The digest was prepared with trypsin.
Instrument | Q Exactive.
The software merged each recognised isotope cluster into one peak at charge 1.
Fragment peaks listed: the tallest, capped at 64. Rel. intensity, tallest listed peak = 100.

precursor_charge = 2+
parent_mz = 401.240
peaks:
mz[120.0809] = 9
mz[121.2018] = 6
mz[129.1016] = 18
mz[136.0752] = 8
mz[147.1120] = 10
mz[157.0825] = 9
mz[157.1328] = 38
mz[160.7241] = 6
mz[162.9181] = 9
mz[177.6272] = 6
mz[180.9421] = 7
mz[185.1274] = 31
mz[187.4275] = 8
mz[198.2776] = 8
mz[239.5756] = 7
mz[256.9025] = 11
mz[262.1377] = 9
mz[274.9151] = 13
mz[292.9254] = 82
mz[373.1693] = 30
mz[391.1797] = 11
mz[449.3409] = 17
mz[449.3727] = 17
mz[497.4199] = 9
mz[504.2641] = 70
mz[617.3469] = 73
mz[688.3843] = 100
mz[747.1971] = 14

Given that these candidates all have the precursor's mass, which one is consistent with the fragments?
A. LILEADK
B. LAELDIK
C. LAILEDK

The answer is C, LAILEDK.

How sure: confident
Fragment assignments:
* 129.1016 = y_1-H2O+
* 147.1120 = y_1+
* 157.1328 = a_2+
* 185.1274 = b_2+
* 262.1377 = y_2+
* 373.1693 = y_3-H2O+
* 391.1797 = y_3+
* 504.2641 = y_4+
* 617.3469 = y_5+
* 688.3843 = y_6+